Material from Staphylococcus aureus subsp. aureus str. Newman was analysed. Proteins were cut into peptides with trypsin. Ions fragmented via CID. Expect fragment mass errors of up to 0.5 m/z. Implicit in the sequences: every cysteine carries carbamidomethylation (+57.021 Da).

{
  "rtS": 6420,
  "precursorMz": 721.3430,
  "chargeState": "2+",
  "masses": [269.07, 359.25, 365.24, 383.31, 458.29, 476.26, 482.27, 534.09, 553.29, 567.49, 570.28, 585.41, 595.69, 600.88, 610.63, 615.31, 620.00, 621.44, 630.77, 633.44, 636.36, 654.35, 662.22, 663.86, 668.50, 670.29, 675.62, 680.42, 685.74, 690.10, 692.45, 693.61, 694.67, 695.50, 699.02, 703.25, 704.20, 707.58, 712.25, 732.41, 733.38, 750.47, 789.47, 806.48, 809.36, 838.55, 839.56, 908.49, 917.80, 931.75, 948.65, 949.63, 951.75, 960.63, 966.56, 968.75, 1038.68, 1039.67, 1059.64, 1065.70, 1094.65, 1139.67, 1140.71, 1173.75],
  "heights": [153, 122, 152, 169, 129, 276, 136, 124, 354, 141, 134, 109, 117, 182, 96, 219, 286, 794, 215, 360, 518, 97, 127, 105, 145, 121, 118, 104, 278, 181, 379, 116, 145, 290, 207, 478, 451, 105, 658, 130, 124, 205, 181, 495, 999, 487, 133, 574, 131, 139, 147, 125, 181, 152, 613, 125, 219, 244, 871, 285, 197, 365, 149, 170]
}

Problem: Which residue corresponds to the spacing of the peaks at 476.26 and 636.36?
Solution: Gap of 160.10 observed, consistent with residue mass 160.03 for cysteine (C) with carbamidomethylation.

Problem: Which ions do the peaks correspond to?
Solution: y2 at 269.07, b4-H2O at 359.25, y3-H2O at 365.24, y3 at 383.31, b5-H2O at 458.29, b5 at 476.26, y4 at 482.27, b6 at 636.36, y6 at 692.45, y6 isotope at 693.61, prec-H2O++ at 712.25, b7-H2O at 732.41, b7 at 750.47, y7-NH3 at 789.47, y7 at 806.48, b9 at 960.63, y8 at 966.56, b10 at 1059.64, y9 at 1065.70, b11 at 1173.75

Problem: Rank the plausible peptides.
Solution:
1) GFTAVCNPLVNSY | 0.99

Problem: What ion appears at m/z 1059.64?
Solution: The peak at m/z 1059.64 comes from b10, that is, the first 10 residues (GFTAVCNPLV), charge 1+.

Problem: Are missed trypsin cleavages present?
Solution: No, none.

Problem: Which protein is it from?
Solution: Glutamine synthetase (glnA, P0A040), residues 286 to 298; it is shared, with other genes numbering 1.

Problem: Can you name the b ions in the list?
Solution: b5, b6, b7, b9, b10 and b11.